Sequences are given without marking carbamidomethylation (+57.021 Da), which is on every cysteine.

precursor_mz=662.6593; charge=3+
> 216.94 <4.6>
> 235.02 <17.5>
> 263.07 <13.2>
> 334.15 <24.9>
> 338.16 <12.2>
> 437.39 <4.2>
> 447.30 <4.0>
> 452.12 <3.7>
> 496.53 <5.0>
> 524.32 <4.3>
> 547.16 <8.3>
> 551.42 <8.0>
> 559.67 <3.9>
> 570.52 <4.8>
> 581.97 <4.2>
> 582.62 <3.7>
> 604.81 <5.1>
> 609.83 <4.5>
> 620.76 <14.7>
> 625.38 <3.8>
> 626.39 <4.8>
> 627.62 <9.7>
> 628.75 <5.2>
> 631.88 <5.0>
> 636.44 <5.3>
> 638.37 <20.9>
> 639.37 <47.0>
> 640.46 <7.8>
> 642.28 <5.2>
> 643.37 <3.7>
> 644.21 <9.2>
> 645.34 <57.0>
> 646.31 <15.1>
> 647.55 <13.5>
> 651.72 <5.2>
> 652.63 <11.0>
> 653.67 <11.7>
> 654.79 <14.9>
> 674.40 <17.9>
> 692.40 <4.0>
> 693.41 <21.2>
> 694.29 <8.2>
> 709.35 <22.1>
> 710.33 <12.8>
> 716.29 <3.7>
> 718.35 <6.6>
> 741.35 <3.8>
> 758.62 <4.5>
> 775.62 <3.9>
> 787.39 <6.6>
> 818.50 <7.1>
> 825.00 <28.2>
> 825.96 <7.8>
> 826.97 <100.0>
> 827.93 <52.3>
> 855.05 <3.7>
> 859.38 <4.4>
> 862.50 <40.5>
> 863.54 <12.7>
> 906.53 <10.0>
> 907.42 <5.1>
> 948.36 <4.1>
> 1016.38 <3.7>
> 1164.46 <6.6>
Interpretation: DFAPYVDIQDIASNVYR
Confidence: 0.99
Elemental formula: C90H132N22O29
Precursor error: +1.5 ppm
Matched intensity: 50%
Cleavages seen: 10 of 16
Neutral mass: 1984.956 Da
Peaks accounted for: a_2 at 235.02, b_2 at 263.07, b_3 at 334.15, y_2 at 338.16, y_3 at 437.39, y_4 at 551.42, y_5 at 638.37, b_11^2 at 639.37, y_6-NH3 at 692.40, b_6 at 693.41, b_6 iso1 at 694.29, y_6 at 709.35, y_6 iso1 at 710.33, b_13^2 at 718.35, b_15^2 at 825.00, y_14^2 at 826.97, y_15^2 at 862.50, b_16^2 at 906.53, b_10 at 1164.46

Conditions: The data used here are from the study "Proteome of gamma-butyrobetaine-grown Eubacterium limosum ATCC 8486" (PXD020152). The sample analysed here came from Eubacterium limosum. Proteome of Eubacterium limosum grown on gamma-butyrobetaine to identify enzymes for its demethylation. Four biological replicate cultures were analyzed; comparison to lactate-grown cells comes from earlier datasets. Recorded for this sample: strain: ATCC 8486; genome: CP019962.1; material: cells; treatment: gamma-butyrobetaine as growth substrate; dose: 50 mM; medium: defined anaerobic low salt medium. Enzymatic digestion was performed using trypsin. Which instrument? Orbitrap Fusion. Expect fragment mass errors of up to 0.5 m/z.